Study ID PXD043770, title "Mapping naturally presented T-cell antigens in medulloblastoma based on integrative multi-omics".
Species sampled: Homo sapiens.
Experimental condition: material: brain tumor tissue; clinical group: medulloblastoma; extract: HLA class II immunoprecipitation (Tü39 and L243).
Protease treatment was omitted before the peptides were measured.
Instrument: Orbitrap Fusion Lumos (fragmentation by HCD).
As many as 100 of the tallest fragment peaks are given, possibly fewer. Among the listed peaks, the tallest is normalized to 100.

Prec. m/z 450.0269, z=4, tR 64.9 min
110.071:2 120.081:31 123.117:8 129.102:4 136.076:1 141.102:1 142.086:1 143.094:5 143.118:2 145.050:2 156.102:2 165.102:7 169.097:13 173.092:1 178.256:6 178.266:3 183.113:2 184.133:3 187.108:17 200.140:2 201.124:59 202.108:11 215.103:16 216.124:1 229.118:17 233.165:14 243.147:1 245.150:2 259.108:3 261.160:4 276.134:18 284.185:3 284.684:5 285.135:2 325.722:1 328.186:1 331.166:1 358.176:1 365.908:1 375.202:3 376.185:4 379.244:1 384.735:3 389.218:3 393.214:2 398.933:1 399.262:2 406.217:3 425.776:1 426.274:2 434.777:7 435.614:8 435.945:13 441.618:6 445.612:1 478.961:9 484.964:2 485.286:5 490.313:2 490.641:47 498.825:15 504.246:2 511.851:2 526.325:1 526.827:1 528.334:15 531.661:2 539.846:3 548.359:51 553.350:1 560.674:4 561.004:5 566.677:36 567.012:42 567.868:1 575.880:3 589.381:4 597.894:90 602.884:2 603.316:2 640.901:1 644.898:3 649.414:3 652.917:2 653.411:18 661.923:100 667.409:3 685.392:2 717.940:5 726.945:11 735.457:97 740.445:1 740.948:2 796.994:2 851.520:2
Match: VDIFQVVKALRKARPG
Confidence in the match: 0.99
Other contenders: none close
Modifications: none
Elemental formula: C82H141N25O20
Precursor mass error: +0.0 ppm
Share of listed intensity explained: 78%
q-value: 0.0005
Organism: Homo sapiens
Measured neutral mass: 1796.078 Da
Order not shown by the fragments: L10-A13, P15-G16
Explained peaks: 173.092 y2 +PG; 165.102 y3(2+) +R; 399.262 y7(2+); 434.777 y8(2+) +A; 498.825 y9(2+) +K; 548.359 y10(2+) +V; 365.908 y10(3+); 597.894 y11(2+) +V; 398.933 y11(3+); 661.923 y12(2+) +Q; 441.618 y12(3+); 735.457 y13(2+) +F; 490.641 y13(3+); 566.677 y15(3+) +DI; 215.103 b2 +VD; 328.186 b3 +I; 603.316 b5 +FQ; 851.520 y8-NH3; 539.846 y10-NH3(2+); 589.381 y11-NH3(2+); 653.411 y12-NH3(2+); 726.945 y13-NH3(2+); 187.108 a2; 200.140 KA internal; 201.124 DI-CO internal; 229.118 DI internal; 233.165 IF-CO internal; 261.160 IF internal; 276.134 FQ internal; 375.202 FQV internal; 376.185 DIF internal; 389.218 IFQ internal; 504.246 DIFQ internal; 120.081 immonium F; 567.012 y15(3+) M+1